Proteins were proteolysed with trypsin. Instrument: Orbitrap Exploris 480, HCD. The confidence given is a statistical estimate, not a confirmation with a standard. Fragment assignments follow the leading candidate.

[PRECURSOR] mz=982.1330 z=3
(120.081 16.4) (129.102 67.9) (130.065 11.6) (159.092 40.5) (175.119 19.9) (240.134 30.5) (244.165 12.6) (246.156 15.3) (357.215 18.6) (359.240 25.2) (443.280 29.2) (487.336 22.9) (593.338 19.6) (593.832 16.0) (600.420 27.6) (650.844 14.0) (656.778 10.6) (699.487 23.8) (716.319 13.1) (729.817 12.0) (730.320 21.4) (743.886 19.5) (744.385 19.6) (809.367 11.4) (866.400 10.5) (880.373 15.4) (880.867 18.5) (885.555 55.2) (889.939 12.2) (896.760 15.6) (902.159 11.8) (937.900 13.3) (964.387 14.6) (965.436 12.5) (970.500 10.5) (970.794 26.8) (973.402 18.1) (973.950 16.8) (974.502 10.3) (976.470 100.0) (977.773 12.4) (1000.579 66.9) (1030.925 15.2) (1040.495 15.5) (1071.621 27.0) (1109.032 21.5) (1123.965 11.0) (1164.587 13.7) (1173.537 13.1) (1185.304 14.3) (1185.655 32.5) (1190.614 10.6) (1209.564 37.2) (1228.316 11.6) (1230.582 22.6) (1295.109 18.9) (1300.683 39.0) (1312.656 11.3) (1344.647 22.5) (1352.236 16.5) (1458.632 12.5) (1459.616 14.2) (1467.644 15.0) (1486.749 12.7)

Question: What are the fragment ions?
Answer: 175.12 -> y1+ +R, 246.16 -> y2+ +A, 359.24 -> y3+ +L, 487.34 -> y4+ +K, 600.42 -> y5+ +L, 699.49 -> y6+ +V, 885.56 -> y8+ +GE, 443.28 -> y8++, 1000.58 -> y9+ +D, 1071.62 -> y10+ +A, 1185.66 -> y11+ +N, 593.34 -> y11++, 1300.68 -> y12+ +D, 650.84 -> y12++, 1486.75 -> y13+ +W, 743.89 -> y13++, 357.22 -> b3+ +EKV, 866.40 -> b7+, 1458.63 -> b12+, 729.82 -> b12++, 880.37 -> b14++ +WD, 240.13 -> b2-H2O+, 976.47 -> p-NH3+++, 120.08 -> imm. F, 159.09 -> imm. W, 744.39 -> y13++ isotope, 880.87 -> b14++ isotope

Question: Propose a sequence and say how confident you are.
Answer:
#1 EKVENEHDWSGFWDNADGEVLKLAR, probability 98%

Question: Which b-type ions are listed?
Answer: b3, b7, b12 and b14.